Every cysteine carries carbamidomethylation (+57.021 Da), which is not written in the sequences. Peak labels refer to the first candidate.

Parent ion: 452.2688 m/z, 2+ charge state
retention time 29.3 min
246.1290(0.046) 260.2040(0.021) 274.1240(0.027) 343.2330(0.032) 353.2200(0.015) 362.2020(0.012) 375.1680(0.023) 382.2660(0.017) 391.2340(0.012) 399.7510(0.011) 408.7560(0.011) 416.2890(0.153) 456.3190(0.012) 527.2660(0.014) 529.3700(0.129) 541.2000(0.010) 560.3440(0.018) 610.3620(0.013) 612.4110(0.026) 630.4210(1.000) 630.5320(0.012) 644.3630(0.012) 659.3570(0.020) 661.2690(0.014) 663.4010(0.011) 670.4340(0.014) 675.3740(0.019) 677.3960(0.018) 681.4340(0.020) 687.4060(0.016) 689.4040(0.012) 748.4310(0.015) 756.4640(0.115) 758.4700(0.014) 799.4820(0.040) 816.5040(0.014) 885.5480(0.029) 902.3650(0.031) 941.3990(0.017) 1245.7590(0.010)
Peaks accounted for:
y4	416.2890
y5 +I	529.3700
y6 +T	630.4210
y7 +W	816.5040
y7++	408.7560
b2 +SW	274.1240
b3 +T	375.1680
y6-H2O	612.4110
y7-NH3	799.4820
y7-H2O++	399.7510
b5-H2O	527.2660
a2	246.1290
Best hit: SWTIGVLK
Confidence: almost certain
Modifications: none
Calculated monoisotopic mass: 902.5226 Da
Precursor mass error: +0.5 ppm
Intensity explained: 73%
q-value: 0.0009
Precursor neutral mass: 902.523 Da

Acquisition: The sample is from Phytophthora nicotianae. Recorded for this sample: material: zoospore flagella membrane fraction; time: zoospore stage; medium: V8 liquid medium, then 2% water agar for 7 days, zoospores released in water; extract: membrane-enriched (Mem-PER), SDS-PAGE gel band in-gel tryptic digest. The proteins had been digested by trypsin. Which instrument? timsTOF Pro.